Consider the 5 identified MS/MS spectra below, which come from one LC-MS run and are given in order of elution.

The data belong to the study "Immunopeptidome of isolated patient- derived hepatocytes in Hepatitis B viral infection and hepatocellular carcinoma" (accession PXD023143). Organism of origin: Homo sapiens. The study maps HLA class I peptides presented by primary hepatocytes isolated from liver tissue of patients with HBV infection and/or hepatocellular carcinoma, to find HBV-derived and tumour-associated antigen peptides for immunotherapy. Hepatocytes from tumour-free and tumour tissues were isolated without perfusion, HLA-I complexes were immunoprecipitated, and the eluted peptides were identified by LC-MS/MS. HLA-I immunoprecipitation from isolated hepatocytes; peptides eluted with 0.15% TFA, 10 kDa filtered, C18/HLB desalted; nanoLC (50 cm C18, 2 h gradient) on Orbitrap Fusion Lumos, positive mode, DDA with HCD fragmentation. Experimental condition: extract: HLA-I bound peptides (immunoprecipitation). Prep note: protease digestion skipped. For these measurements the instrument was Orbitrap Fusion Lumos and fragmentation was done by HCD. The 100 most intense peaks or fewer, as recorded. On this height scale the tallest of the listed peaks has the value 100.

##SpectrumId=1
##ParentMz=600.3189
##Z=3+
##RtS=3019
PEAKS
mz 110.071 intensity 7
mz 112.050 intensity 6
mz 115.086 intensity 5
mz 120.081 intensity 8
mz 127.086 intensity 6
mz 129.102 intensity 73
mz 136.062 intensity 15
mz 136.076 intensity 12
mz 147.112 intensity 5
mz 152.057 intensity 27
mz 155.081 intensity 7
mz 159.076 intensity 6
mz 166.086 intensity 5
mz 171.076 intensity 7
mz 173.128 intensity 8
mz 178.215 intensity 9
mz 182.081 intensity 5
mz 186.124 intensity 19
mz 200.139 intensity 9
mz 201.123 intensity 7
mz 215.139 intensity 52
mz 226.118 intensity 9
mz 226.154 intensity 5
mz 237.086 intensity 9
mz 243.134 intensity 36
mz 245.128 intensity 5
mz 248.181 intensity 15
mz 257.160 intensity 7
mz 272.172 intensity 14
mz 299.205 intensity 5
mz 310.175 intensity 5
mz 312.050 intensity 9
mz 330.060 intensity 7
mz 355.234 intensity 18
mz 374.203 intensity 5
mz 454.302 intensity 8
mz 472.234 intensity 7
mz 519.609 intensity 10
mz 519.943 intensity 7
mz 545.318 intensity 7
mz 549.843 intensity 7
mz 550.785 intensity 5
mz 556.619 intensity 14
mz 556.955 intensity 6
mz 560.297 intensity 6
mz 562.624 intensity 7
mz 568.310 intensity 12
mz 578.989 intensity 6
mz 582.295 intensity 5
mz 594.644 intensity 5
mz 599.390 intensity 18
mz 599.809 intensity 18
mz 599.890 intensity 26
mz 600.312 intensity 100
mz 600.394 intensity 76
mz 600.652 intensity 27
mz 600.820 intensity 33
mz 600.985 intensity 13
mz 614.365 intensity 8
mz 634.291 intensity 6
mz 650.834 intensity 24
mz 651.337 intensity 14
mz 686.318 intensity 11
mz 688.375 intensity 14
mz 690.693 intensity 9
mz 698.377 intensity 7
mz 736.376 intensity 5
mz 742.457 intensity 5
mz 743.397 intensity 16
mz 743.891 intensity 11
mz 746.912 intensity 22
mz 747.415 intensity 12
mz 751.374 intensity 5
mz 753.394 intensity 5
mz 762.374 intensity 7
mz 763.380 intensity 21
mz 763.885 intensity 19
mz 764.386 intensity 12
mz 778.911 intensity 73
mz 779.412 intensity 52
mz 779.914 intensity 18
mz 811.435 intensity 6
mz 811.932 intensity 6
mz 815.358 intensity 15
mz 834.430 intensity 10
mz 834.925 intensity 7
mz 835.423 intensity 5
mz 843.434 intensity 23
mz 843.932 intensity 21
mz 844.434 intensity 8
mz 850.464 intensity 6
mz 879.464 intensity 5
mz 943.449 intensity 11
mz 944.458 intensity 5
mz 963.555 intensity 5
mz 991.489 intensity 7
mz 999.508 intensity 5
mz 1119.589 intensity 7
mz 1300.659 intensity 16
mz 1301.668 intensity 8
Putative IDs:
* LEAGKPFIKEASM[Oxidation]AKY (confidence 99%)
Calculated mass: 1797.9335 Da
Cleavages seen: 9 of 15
Source protein: Short/branched chain specific acyl-CoA dehydrogenase, mitochondrial (ACADSB, P45954)
Taxon: Homo sapiens
Order not shown by the fragments: A3-K5, P6-F7, A11-A14
Peak assignments:
- 778.911: y14 2+
- 215.139: a2
- 779.412: y14 2+ M+1
- 243.134: b2
- 650.834: y11 2+
- 843.434: y15 2+
- 746.912: y14-CH4SO 2+
- 843.932: y15 2+ M+1
- 779.914: y14 2+ M+2
- 743.397: b7
- 1300.659: y11
- 815.358: y7
- 651.337: y11 2+ M+1
- 136.076: immonium Y
- 747.415: y14-CH4SO 2+ M+1
- 943.449: y8
- 686.318: y6
- 519.609: y14 3+
- 834.430: y15-H2O 2+
- 1301.668: y11 M+1
- 844.434: y15 2+ M+2
- 120.081: immonium F
- 472.234: y8 2+
- 834.925: y15-H2O 2+ M+1
- 519.943: y14 3+ M+1
- 257.160: int(AGK)
- 562.624: y15 3+
- 811.932: y15-CH4SO 2+ M+1
- 578.989: precursor-CH4SO 3+
- 811.435: y15-CH4SO 2+
- 310.175: y2
- 835.423: y15-H2O 2+ M+2
- 944.458: y8 M+1
- 736.376: b14-H2O 2+
- 594.644: precursor-NH3 3+
- 182.081: y1

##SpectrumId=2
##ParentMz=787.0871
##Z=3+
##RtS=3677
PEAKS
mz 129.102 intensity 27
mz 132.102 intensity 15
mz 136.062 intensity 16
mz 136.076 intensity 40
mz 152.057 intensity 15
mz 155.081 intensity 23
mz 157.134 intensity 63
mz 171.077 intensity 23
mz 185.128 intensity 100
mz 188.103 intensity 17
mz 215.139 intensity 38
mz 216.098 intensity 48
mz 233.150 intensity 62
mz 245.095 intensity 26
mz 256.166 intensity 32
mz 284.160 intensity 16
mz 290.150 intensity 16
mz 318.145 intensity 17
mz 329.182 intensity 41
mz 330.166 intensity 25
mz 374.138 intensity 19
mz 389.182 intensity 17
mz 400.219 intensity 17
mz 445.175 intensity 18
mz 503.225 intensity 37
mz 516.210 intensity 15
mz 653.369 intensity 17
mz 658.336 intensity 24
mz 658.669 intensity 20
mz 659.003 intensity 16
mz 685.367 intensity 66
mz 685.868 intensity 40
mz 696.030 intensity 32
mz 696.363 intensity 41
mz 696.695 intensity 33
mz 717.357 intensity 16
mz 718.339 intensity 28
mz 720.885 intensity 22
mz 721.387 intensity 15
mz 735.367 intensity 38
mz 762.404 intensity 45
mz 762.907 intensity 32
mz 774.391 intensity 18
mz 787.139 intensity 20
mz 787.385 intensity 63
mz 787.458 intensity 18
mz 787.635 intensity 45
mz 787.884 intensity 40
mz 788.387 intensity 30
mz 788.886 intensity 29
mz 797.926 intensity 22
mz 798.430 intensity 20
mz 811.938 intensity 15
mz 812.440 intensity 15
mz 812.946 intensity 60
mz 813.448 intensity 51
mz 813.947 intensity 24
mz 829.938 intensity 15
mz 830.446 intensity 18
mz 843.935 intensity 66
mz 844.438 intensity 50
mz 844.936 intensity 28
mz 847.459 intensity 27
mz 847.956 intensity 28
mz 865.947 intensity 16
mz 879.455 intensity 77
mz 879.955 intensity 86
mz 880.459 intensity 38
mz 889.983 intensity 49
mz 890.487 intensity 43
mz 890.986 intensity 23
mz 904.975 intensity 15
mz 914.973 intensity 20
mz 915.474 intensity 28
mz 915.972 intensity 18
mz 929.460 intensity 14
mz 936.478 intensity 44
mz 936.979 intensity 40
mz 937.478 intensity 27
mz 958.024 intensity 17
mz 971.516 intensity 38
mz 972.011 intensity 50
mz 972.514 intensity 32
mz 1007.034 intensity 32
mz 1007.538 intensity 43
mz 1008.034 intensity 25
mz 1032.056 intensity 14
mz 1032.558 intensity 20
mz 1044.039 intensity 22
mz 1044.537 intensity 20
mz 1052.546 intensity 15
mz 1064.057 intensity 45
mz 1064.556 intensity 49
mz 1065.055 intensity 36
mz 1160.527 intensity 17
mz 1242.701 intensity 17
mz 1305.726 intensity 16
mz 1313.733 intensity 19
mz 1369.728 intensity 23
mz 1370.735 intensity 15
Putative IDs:
* ALAPM[Oxidation]EAAKVRIQTQPGYANTL (confidence 90%)
Calculated mass: 2358.2366 Da
Cleavages seen: 8 of 21
Source protein: Solute carrier family 25 member 3 (SLC25A3, Q00325)
Taxon: Homo sapiens
Order not shown by the fragments: A1-L2, P4-Q15, P16-G17
Peak assignments:
- 185.128: b2
- 157.134: a2
- 233.150: y2
- 812.946: b15 2+
- 813.448: b15 2+ M+1
- 972.011: b18 2+ M+1
- 889.983: b17 2+
- 1064.556: b20 2+ M+1
- 1064.057: b20 2+
- 890.487: b17 2+ M+1
- 1007.538: b19 2+ M+1
- 329.182: y3-H2O
- 136.076: immonium Y
- 215.139: y2-H2O
- 735.367: y7
- 971.516: b18 2+
- 503.225: int(PGYAN)
- 1065.055: b20 2+ M+2
- 972.514: b18 2+ M+2
- 256.166: b3
- 1007.034: b19 2+
- 718.339: y7-NH3
- 1008.034: b19 2+ M+2
- 330.166: y3-NH3
- 813.947: b15 2+ M+2
- 890.986: b17 2+ M+2
- 1044.039: y19-NH3 2+
- 1044.537: y19-NH3 2+ M+1
- 374.138: int(PM[Oxidation]E)
- 445.175: int(APM[Oxidation]E)
- 400.219: y4-H2O
- 389.182: int(PGYA)
- 318.145: int(PGY)
- 717.357: y7-H2O
- 516.210: int(PM[Oxidation]EAA)
- 1052.546: y19 2+
- 132.102: y1

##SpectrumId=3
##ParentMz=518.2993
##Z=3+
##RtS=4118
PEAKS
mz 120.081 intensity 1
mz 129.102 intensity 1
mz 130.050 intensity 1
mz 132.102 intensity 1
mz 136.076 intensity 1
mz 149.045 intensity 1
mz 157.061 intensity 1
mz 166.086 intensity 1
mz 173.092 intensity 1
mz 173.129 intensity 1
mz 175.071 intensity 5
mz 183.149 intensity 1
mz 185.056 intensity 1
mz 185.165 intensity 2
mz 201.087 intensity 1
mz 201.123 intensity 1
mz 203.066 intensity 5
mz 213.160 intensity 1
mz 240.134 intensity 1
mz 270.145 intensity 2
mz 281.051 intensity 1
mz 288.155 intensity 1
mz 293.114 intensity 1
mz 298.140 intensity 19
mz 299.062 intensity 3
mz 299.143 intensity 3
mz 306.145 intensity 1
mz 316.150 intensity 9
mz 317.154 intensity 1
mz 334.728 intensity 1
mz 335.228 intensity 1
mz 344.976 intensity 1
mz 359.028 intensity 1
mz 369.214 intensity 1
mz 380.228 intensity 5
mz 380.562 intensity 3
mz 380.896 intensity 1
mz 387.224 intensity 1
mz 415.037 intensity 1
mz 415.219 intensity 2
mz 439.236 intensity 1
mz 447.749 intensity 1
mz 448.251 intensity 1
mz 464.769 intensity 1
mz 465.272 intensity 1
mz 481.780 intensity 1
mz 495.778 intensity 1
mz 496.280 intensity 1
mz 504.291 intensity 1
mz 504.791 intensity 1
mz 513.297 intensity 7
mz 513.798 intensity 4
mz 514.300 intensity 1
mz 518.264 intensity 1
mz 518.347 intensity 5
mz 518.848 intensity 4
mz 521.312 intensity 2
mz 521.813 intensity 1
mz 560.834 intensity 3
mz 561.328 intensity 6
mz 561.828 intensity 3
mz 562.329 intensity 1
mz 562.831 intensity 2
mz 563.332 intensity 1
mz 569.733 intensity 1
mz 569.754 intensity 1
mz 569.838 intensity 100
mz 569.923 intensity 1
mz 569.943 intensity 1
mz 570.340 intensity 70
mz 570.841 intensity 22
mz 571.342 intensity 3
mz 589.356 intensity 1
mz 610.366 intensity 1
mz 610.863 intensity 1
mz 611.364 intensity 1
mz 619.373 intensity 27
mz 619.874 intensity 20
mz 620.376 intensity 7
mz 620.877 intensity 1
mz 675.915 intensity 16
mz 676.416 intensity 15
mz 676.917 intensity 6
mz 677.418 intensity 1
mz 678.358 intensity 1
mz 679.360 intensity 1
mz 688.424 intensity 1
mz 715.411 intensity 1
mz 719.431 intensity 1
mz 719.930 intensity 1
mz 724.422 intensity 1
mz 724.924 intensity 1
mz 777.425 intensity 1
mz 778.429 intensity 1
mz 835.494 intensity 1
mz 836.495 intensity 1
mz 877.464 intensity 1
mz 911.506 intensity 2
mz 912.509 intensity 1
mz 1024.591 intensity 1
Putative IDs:
* DSLVPIGRGQRELI (confidence 90%)
Calculated mass: 1551.8733 Da
Cleavages seen: 8 of 13
Source protein: ATP synthase F(1) complex subunit alpha, mitochondrial (ATP5F1A, P25705)
Taxon: Homo sapiens
Order not shown by the fragments: G7-R8, G9-L13
Peak assignments:
- 569.838: y10 2+
- 570.340: y10 2+ M+1
- 619.373: y11 2+
- 570.841: y10 2+ M+2
- 619.874: y11 2+ M+1
- 298.140: b3-H2O
- 675.915: y12 2+
- 676.416: y12 2+ M+1
- 316.150: b3
- 620.376: y11 2+ M+2
- 561.328: y10-NH3 2+
- 676.917: y12 2+ M+2
- 175.071: a2
- 203.066: b2
- 561.828: y10-NH3 2+ M+1
- 571.342: y10 2+ M+3
- 299.143: b3-H2O M+1
- 560.834: y10-H2O 2+
- 185.165: int(LV-CO)
- 521.312: y9 2+
- 415.219: b4
- 911.506: y8-NH3
- 317.154: b3 M+1
- 464.769: y8 2+
- 620.877: y11 2+ M+3
- 521.813: y9 2+ M+1
- 288.155: a3
- 677.418: y12 2+ M+3
- 715.411: y6
- 610.863: y11-NH3 2+
- 387.224: a4
- 201.123: int(SL)
- 185.056: b2-H2O
- 562.329: y10-NH3 2+ M+2
- 465.272: y8 2+ M+1
- 173.129: int(SL-CO)
- 213.160: int(LV)
- 1024.591: y9-NH3
- 912.509: y8-NH3 M+1
- 611.364: y11-NH3 2+ M+1
- 132.102: y1
- 719.431: y13 2+
- 610.366: y11-H2O 2+
- 719.930: y13 2+ M+1

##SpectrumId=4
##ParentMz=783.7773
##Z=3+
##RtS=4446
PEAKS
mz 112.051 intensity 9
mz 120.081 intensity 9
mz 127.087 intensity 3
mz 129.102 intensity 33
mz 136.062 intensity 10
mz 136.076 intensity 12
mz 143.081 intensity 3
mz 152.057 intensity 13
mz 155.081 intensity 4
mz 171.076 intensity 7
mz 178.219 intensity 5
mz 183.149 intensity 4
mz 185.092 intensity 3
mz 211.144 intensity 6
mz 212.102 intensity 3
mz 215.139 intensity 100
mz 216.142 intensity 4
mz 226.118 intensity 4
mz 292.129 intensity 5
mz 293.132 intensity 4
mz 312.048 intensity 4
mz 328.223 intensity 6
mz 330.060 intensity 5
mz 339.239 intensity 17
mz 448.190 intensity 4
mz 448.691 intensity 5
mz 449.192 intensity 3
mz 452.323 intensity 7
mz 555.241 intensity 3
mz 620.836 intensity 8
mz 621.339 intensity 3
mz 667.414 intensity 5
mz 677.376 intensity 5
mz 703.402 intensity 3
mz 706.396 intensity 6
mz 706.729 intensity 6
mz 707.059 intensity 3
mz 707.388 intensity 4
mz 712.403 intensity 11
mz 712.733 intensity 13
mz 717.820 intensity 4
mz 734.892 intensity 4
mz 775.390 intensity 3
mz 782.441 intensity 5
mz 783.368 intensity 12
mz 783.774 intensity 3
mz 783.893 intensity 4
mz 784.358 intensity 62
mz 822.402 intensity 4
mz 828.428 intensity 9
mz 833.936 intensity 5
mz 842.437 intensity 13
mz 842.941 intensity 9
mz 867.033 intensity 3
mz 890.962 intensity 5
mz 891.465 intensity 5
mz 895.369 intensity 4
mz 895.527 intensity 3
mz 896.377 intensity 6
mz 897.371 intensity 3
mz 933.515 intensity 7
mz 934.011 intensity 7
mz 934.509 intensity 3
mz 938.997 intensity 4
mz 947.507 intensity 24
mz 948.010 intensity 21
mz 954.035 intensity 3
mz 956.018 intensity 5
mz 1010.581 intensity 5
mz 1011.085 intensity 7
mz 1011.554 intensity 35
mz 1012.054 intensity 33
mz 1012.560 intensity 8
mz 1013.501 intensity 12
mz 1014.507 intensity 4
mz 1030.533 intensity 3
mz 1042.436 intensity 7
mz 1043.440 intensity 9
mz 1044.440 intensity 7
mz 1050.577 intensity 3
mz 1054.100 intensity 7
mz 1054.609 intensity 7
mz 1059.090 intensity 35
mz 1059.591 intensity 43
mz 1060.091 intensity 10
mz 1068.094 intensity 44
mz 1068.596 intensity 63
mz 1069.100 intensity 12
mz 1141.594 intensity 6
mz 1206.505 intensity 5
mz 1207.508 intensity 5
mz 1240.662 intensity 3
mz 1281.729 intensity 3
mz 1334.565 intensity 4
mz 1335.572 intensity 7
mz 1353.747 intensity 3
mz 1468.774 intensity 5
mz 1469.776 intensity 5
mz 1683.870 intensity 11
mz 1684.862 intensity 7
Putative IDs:
* DGTEGLVRGQKVLDSGAPIKIPV (confidence 99%)
Calculated mass: 2348.3064 Da
Cleavages seen: 11 of 22
Source protein: ATP synthase F(1) complex subunit beta, mitochondrial (ATP5F1B, P06576)
Taxon: Homo sapiens
Order not shown by the fragments: D1-R8, G9-Q10, S15-A17, P22-V23
Peak assignments:
- 215.139: y2
- 1068.596: b21 2+ M+1
- 1068.094: b21 2+
- 1059.591: b21-H2O 2+ M+1
- 1011.554: b20 2+
- 1059.090: b21-H2O 2+
- 1012.054: b20 2+ M+1
- 947.507: b19 2+
- 948.010: b19 2+ M+1
- 339.239: int(PIK)
- 842.437: b17 2+
- 1013.501: b10
- 1069.100: b21 2+ M+2
- 1683.870: b17
- 1060.091: b21-H2O 2+ M+2
- 828.428: b8
- 842.941: b17 2+ M+1
- 1012.560: b20 2+ M+2
- 620.836: b12 2+
- 1684.862: b17 M+1
- 452.323: int(PIKI)
- 328.223: y3
- 211.144: int(PI)
- 1141.594: b11
- 891.465: b18 2+ M+1
- 1468.774: b14
- 890.962: b18 2+
- 1469.776: b14 M+1
- 677.376: b13 2+
- 216.142: y2 M+1
- 734.892: b14 2+
- 183.149: int(PI-CO)
- 226.118: int(GAP)
- 938.997: b19-NH3 2+
- 1014.507: b10 M+1
- 783.774: precursor 3+
- 555.241: b6-H2O
- 1240.662: b12
- 621.339: b12 2+ M+1
- 1353.747: b13

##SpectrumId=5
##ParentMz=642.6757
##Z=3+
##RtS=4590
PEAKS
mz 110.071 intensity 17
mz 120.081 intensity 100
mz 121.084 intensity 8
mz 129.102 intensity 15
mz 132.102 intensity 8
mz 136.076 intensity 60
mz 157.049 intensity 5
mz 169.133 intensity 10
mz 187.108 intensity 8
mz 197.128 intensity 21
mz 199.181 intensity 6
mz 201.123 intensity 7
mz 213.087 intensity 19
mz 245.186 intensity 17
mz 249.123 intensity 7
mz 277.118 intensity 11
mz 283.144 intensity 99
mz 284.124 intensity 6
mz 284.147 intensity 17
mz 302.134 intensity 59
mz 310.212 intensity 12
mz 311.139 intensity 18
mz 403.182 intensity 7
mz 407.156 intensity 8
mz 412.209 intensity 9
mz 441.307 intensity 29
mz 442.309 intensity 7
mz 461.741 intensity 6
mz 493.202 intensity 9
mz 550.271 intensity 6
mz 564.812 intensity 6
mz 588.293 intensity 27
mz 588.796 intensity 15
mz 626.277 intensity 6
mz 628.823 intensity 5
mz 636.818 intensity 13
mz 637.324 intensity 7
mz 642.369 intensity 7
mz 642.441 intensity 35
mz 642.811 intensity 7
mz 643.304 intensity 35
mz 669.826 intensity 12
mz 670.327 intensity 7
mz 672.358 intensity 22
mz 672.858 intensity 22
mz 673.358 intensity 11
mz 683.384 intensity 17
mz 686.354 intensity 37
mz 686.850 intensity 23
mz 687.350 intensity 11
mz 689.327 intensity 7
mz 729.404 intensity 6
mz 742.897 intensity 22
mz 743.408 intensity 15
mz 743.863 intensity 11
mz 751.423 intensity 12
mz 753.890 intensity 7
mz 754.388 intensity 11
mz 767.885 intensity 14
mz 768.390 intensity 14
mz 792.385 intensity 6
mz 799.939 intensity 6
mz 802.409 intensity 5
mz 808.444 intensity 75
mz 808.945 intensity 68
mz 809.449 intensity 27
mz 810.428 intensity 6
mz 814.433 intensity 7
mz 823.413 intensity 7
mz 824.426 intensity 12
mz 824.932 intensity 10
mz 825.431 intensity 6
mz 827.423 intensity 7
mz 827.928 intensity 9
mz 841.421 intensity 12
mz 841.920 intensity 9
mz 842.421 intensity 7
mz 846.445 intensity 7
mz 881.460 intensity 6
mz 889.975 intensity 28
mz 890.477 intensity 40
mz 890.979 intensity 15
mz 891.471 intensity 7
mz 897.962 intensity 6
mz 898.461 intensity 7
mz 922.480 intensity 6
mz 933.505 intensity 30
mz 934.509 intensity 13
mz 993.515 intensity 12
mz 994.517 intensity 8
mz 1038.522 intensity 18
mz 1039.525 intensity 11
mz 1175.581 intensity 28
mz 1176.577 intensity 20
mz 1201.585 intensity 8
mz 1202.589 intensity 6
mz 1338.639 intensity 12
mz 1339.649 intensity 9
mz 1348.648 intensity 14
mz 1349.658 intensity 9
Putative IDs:
* FYNELRVAPEEHPVLL (confidence 99%)
Calculated mass: 1925.0047 Da
Cleavages seen: 10 of 15
Order not shown by the fragments: E4-R6, P9-E11, P13-V14
Peak assignments:
- 120.081: immonium F
- 283.144: a2
- 808.444: y14 2+
- 808.945: y14 2+ M+1
- 136.076: immonium Y
- 890.477: y15 2+ M+1
- 933.505: y8
- 441.307: y4
- 889.975: y15 2+
- 809.449: y14 2+ M+2
- 197.128: int(PV)
- 311.139: b2
- 110.071: immonium H
- 245.186: y2
- 284.147: a2 M+1
- 890.979: y15 2+ M+2
- 1348.648: b11
- 934.509: y8 M+1
- 993.515: b8
- 841.421: b14 2+
- 751.423: y13 2+
- 310.212: int(PVL)
- 169.133: int(PV-CO)
- 841.920: b14 2+ M+1
- 493.202: int(PEEH)
- 412.209: b6 2+
- 1349.658: b11 M+1
- 132.102: y1
- 994.517: b8 M+1
- 121.084: immonium F M+1
- 407.156: int(YNE)
- 442.309: y4 M+1
- 842.421: b14 2+ M+2
- 689.327: int(PEEHPV)
- 898.461: b15 2+ M+1
- 823.413: b6
- 881.460: y15-NH3 2+
- 461.741: b7 2+
- 922.480: b7
- 897.962: b15 2+